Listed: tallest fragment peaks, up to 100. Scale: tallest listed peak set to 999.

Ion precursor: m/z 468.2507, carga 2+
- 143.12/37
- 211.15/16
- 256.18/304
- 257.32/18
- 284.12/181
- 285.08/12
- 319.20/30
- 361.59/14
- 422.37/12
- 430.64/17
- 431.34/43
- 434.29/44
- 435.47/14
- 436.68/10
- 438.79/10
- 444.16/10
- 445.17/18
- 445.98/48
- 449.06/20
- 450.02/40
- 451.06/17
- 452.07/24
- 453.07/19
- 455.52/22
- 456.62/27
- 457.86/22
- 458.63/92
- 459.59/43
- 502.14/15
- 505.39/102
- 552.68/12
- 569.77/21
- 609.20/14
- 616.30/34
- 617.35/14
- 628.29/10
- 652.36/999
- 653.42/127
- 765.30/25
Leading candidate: [+57.0215]-LIFADGSR, probability 0.85
Theoretical neutral mass: 934.4872 Da; Share of listed intensity explained: 75%; Bond coverage: 5 of 7; Protein's organism: Mus musculus; Stretches of unproven order: G6-R8
Assigned peaks: 319.20 y3; 434.29 y4; 505.39 y5; 652.36 y6; 765.30 y7; 284.12 b2; 431.34 b3; 143.12 a1; 256.18 a2; 435.47 y4 M+1; 653.42 y6 M+1

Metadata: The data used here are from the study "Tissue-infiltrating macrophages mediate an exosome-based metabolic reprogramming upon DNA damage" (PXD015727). The sample comes from Mus musculus. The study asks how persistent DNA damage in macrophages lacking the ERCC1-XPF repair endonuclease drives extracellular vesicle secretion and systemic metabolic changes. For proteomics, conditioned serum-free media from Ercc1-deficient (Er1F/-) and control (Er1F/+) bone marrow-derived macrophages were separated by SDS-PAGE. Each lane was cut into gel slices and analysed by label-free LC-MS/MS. The protease here was trypsin. Acquisition was done on LTQ Orbitrap. Low-resolution MS/MS; allow 0.5 m/z on fragment masses.